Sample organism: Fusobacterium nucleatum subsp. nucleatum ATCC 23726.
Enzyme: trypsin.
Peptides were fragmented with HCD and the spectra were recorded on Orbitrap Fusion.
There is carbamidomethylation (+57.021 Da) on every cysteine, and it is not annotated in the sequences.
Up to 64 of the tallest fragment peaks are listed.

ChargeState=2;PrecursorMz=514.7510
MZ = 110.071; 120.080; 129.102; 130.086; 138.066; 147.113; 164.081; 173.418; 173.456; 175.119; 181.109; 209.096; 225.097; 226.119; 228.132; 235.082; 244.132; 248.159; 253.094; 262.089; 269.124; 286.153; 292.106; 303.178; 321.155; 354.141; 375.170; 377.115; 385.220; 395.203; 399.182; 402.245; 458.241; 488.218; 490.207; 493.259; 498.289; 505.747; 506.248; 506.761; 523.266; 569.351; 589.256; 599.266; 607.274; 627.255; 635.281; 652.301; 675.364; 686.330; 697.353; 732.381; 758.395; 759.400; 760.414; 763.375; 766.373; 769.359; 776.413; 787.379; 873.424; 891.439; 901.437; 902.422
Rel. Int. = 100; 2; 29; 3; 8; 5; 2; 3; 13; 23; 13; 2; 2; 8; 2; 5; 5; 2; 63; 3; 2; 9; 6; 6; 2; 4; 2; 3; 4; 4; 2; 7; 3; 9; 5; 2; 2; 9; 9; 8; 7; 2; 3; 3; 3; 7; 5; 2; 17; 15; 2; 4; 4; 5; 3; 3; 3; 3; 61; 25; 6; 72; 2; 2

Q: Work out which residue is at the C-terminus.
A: Arginine (R)

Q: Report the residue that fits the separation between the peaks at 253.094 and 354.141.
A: The gap equals 101.047 and corresponds to threonine (T), which has a residue mass of 101.048.

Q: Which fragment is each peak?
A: {"175.12": "y1", "303.18": "y2", "402.25": "y3", "675.36": "y5", "776.41": "y6", "891.44": "y7", "253.09": "b2", "354.14": "b3", "627.26": "b5", "286.15": "y2-NH3", "385.22": "y3-NH3", "758.40": "y6-H2O", "873.42": "y7-H2O", "235.08": "b2-H2O", "225.10": "a2", "505.75": "prec-H2O²⁺", "228.13": "int VQ", "375.17": "int TCI", "377.12": "int DTC", "110.07": "imm H", "506.25": "prec-H2O²⁺ iso1"}

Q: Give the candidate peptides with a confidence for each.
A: HDTCIVQR (secure)

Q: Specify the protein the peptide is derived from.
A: Chorismate synthase (aroC, D5REH4), residues 332 to 339.

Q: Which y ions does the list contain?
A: y1, y2, y3, y5, y6 and y7.

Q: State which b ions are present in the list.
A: b2, b3 and b5.

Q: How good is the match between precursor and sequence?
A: Using the theoretical m/z of 514.7507, one obtains an error of +0.5 ppm.